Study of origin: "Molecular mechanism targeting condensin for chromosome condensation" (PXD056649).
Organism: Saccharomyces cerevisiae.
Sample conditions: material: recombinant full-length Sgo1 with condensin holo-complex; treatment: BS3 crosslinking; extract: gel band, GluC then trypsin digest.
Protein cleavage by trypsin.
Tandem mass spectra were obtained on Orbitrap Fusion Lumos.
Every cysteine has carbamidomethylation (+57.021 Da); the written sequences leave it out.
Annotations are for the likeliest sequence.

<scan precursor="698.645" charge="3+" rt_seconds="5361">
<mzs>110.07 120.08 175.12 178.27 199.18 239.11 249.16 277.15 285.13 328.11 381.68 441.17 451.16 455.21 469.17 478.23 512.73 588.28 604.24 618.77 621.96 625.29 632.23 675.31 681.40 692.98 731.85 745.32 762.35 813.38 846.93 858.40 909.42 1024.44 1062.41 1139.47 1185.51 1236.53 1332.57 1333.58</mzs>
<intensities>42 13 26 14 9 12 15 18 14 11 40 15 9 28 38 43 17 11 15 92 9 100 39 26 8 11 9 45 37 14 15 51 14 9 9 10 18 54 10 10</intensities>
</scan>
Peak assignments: immonium H at 110.07; immonium F at 120.08; y1 at 175.12; TH internal at 239.11; YL-CO internal at 249.16; YL internal at 277.15; FH internal at 285.13; PDD internal at 328.11; y6^2 at 381.68; a4 at 441.17; b4-H2O at 451.16; y7^2 at 455.21; b4 at 469.17; y4 at 478.23; y8^2 at 512.73; y14^3 at 588.28; a5 at 604.24; y10^2 at 618.77; y15^3 at 621.96; y5 at 625.29; b5 at 632.23; y11^2 at 675.31; y12^2 at 731.85; b6 at 745.32; y6 at 762.35; y13^2 at 813.38; b7 at 858.40; y7 at 909.42; y8 at 1024.44; y9 at 1139.47; b10 at 1185.51; y10 at 1236.53; b11 at 1332.57; b11 iso1 at 1333.58
Peptide call: N(deam)DTHYLLPDDFHFSTDR 98%
Modified residues: deamidation on N1 | Elemental formula: C93H128N24O32 | Calculated mass: 2092.9126 Da | Share of listed intensity explained: 93% | Cleavages seen: 13 of 16 | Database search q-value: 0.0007 | Source protein: Condensin complex subunit 2 (BRN1, P38170) | Protein's organism: Saccharomyces cerevisiae | Observed mass: 2092.913 Da